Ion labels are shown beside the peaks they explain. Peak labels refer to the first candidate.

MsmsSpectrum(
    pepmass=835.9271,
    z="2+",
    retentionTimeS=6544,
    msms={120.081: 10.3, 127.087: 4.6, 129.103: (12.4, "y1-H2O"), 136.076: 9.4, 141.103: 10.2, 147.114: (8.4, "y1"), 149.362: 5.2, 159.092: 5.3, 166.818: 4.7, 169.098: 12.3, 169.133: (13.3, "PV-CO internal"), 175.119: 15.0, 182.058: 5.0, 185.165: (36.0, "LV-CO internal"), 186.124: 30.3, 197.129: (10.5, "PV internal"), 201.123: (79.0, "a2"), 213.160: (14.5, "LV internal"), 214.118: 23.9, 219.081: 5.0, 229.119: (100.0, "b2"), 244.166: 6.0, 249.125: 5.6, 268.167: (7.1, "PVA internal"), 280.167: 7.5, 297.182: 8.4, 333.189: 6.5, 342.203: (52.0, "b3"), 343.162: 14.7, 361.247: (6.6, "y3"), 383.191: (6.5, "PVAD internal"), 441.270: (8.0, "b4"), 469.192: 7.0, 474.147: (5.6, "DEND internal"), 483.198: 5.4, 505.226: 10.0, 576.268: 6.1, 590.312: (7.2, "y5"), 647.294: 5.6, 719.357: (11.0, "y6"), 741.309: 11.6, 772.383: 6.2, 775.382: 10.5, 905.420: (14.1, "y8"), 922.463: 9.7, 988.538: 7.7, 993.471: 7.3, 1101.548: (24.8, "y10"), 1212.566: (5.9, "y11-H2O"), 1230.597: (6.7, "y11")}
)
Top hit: DILVEPVADENDLTK
Confidence: 0.99
PTMs: none | Molecular formula: C72H119N17O28 | Monoisotopic mass: 1669.8410 Da | Precursor error: -0.8 ppm | Share of listed intensity explained: 61% | Taxon: Proteus mirabilis
Probably co-isolated: NVEFSVFAQAANDEK (2+, m/z 834.90): 214.118: b2, 343.162: b3, 505.226: y4, 576.268: y5, 993.471: y9

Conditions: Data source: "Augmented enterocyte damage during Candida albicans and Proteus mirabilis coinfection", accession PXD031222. Organisms in this study: Candida albicans and Proteus mirabilis HI4320. Sample details: strain: HI4320; medium: KBM cell culture medium; treatment: none (unconditioned medium); time: 5 h. Enzyme used for proteolysis: trypsin. For these measurements the instrument was Q Exactive HF.